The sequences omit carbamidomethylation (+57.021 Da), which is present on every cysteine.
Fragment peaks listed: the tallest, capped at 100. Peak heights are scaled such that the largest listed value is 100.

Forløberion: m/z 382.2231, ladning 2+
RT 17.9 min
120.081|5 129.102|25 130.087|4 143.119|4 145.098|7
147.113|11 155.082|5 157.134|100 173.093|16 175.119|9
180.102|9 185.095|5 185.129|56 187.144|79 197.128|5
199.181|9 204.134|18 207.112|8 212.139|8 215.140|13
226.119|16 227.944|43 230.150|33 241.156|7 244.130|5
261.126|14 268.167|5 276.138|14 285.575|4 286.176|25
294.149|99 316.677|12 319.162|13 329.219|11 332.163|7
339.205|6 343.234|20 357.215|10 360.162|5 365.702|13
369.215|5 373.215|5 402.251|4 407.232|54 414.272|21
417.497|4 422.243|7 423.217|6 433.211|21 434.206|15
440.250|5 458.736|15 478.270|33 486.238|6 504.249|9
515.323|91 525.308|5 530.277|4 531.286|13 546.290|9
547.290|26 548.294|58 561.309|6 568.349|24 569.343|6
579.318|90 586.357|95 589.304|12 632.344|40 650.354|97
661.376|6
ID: IATAIM[Oxidation]K, secure
Mods: oxidation on M6; Theoretical neutral mass: 762.4310 Da; Precursor mass error: +0.9 ppm; Share of listed intensity explained: 68%; Backbone bonds with an ion: 6 of 6; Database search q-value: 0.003; Protein match: Fumarate hydratase, mitochondrial (FH, G5BL29); Position in protein: 114-120; Organism: Heterocephalus glaber; Neutral mass: 762.432 Da
Fragment assignments:
- y1+, 147.113
- y2+, 294.149
- y3+, 407.232
- y4+, 478.270
- y5+, 579.318
- y6+, 650.354
- b2+, 185.129
- b3+, 286.176
- b4+, 357.215
- y1-H2O+, 129.102
- y1-NH3+, 130.087
- y2-CH4SO+, 230.150
- y2-H2O+, 276.138
- y3-CH4SO+, 343.234
- y4-CH4SO+, 414.272
- y5-CH4SO+, 515.323
- y5-H2O+, 561.309
- y6-CH4SO+, 586.357
- y6-H2O+, 632.344
- y6-H2O++, 316.677
- b3-H2O+, 268.167
- b4-H2O+, 339.205
- a2+, 157.134
- a4+, 329.219
- precursor-H2O++, 373.215
- int(AT-CO), 145.098
- int(AT-H2O), 155.082
- int(AT), 173.093
- int(ATA-H2O), 226.119
- int(ATA), 244.130
- int(IM[Oxidation]), 261.126
- int(AIM[Oxidation]), 332.163
- int(TAIM[Oxidation]), 433.211

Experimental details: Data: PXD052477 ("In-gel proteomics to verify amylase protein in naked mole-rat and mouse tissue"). The study covers Mus musculus and Heterocephalus glaber. Sample conditions: extract: in-gel tryptic digest. Protein cleavage by trypsin. The peptide ions were fragmented by HCD; the mass spectrometer was Orbitrap Exploris 480.